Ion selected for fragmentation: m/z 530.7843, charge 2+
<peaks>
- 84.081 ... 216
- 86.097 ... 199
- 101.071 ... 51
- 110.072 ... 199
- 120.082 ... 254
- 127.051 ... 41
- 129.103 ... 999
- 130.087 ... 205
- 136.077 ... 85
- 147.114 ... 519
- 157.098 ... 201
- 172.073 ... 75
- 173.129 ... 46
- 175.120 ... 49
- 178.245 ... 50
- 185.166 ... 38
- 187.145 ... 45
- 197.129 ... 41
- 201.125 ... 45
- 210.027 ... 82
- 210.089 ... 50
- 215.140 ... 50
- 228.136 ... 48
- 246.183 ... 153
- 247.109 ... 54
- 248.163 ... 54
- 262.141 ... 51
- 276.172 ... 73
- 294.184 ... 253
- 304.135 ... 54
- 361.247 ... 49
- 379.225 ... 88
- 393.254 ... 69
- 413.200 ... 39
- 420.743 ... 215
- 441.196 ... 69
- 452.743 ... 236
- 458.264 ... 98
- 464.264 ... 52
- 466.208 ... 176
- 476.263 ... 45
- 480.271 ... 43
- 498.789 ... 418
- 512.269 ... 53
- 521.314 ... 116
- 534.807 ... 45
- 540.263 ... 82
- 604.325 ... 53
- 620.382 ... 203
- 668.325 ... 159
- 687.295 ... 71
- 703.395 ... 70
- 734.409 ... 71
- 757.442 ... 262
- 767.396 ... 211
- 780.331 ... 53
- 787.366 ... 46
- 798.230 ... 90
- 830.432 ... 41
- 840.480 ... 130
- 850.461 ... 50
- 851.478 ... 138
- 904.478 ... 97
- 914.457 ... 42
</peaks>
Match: GVM(ox)HVQVFK
ID confidence: almost certain, 99%
Mods: oxidation on M3 | Formula: C48H77N13O12S | Calculated mass: 1059.5535 Da | Precursor error: +0.5 ppm | Matched intensity: 73% | Order not fixed by the main ion series: G1-V2
Annotated peaks: [(84.081, "imm(K-NH3)"), (101.071, "imm(Q)"), (110.072, "imm(H)"), (120.082, "imm(F)"), (129.103, "a2"), (130.087, "y1-NH3"), (147.114, "y1"), (157.098, "b2"), (228.136, "internal VQ"), (276.172, "y2-H2O"), (294.184, "y2"), (304.135, "b3"), (379.225, "y6(2+)"), (393.254, "y3"), (413.200, "a4"), (420.743, "y7-CH4SO(2+)"), (441.196, "b4"), (452.743, "y7(2+)"), (464.264, "internal HVQV"), (476.263, "b5-CH4SO"), (498.789, "prec-CH4SO(2+)"), (512.269, "a5"), (521.314, "y4"), (540.263, "b5"), (604.325, "b6-CH4SO"), (620.382, "y5"), (668.325, "b6"), (703.395, "b7-CH4SO"), (757.442, "y6"), (767.396, "b7"), (840.480, "y7-CH4SO"), (850.461, "b8-CH4SO"), (904.478, "y7"), (914.457, "b8")]

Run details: Sample source (organism): Prevotella intermedia ATCC 25611 = DSM 20706. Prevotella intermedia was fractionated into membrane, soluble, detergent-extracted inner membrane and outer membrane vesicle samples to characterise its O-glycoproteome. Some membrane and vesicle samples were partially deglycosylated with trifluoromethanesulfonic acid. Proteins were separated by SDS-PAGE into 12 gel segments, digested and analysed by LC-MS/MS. Sample details: strain: ATCC 25611. Peptides were generated by digestion with trypsin. Note that the data were acquired on Orbitrap Fusion Lumos with HCD fragmentation.